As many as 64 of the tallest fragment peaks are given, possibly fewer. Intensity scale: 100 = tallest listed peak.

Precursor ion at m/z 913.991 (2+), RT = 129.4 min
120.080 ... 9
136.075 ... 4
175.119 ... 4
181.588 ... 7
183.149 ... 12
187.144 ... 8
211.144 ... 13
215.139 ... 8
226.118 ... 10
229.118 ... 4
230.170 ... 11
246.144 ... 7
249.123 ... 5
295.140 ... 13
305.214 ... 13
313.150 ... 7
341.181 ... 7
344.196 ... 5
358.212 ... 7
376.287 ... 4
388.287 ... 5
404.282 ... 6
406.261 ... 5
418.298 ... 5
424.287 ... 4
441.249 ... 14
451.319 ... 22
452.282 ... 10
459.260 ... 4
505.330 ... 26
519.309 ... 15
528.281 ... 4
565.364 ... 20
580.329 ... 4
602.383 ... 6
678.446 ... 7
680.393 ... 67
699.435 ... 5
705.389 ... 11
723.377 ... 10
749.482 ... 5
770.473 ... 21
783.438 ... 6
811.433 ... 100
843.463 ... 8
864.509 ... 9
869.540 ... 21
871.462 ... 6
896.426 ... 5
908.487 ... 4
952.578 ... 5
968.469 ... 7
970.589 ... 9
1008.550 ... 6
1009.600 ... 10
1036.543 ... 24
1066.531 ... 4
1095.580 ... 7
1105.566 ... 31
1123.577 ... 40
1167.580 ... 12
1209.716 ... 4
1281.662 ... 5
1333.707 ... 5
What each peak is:
  246.144 y2
  452.282 b1
  565.364 b2
  680.393 b3
  811.433 b4
  908.487 b5
  1036.543 b6
  1123.577 b7
  1333.707 b9
  229.118 y2-NH3
  1105.566 b7-H2O
  424.287 a1
  783.438 a4
  1008.550 a6
  1095.580 a7
  183.149 PL-CO internal
  187.144 TL-CO internal
  211.144 PL internal
  215.139 TL internal
  226.118 PQ internal
  249.123 FT internal
  295.140 PQS-H2O internal
  313.150 PQS internal
  358.212 PLF internal
  459.260 PLFT internal
  120.080 Imm-F
  305.214 cleaved tag
Call: [TMTpro]-FLDMPQSPLFTLN
Confidence: 0.99
PTMs: a TMTpro tag on the N-terminus
Elemental formula: C79[13C]7H132N16[15N]2O23S
Calculated mass: 1825.9609 Da
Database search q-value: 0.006
From protein: UDP-glucose:glycoprotein glucosyltransferase 1 (Uggt1, Q6P5E4)
Position in protein: 1061-1073
Protein's organism: Mus musculus

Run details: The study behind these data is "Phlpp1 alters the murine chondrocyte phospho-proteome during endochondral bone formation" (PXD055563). Species sampled: Mus musculus. Sample conditions: material: chondrocytes; extract: total protein (unenriched); fraction: 05. Digestion enzyme: trypsin. The data come from Orbitrap Fusion Lumos.